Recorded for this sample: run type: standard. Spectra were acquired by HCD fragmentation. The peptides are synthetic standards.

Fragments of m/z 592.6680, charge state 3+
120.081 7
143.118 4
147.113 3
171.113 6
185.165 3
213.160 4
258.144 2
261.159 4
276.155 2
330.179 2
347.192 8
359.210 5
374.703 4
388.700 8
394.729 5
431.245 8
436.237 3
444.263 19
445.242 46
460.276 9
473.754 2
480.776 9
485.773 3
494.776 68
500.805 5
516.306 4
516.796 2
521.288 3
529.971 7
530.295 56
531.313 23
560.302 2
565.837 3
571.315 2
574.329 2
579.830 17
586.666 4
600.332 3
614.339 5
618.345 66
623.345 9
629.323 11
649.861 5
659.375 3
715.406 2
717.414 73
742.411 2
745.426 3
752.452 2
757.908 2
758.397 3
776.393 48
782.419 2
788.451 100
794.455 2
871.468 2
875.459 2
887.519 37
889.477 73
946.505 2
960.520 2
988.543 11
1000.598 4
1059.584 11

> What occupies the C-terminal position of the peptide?
The residue is lysine (K).

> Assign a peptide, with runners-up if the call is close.
GSGKGELFLVAVSAIAEK
Match confidence: secure

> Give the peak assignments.
y8 (788.451), y7 (717.414), b9 (889.477), b10^2+ (494.776), y6 (618.345), b11^2+ (530.295), b8 (776.393), b9^2+ (445.242), y9 (887.519), y5 (531.313), y9^2+ (444.263), b12^2+ (579.830), b11 (1059.584), b7 (629.323), b10 (988.543), b13^2+ (623.345), y4 (460.276), y3 (347.192), b8^2+ (388.700), imm. F (120.081), int. VA (171.113), y8^2+ (394.729), y10^2+ (500.805), b13-H2O^2+ (614.339), y7^2+ (359.210), b14-H2O^2+ (649.861), int. VA-CO (143.118), y10 (1000.598), int. LV (213.160), parent-H2O^3+ (586.666), int. LF (261.159), b9-H2O^2+ (436.237), y1 (147.113), b11-H2O^2+ (521.288), y6-H2O (600.332), b10-H2O^2+ (485.773), int. LV-CO (185.165), y2 (276.155), b15^2+ (715.406), b9-H2O (871.468), b12-NH3^2+ (571.315), b4 (330.179), y2-H2O (258.144), b16-NH3^2+ (742.411)

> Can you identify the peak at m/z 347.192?
For m/z 347.192, the assignment is y3: the last 3 residues (AEK), charge 1+.

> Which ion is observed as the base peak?
For m/z 788.451, the assignment is y8: the last 8 residues (AVSAIAEK), charge 1+.

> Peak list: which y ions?
y1, y2, y3, y4, y5, y6, y7, y8, y9 and y10.

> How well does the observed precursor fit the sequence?
Compared with the calculated m/z (592.6682), the error amounts to -0.4 ppm.